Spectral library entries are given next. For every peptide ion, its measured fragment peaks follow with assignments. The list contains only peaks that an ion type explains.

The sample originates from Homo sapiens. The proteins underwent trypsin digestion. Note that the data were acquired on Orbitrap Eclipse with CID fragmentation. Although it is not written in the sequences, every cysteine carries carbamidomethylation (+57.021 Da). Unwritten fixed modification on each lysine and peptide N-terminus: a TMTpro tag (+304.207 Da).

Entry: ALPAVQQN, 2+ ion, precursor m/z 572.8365
244.089:7 y2-NH3
376.256:7 b1
389.198:31 y3
471.233:3 y4-NH3
488.256:15 y4
489.341:67 b2
656.348:49 y6
657.436:38 b4
756.492:100 b5
769.411:8 y7
884.568:76 b6
Posterior probability: 0.99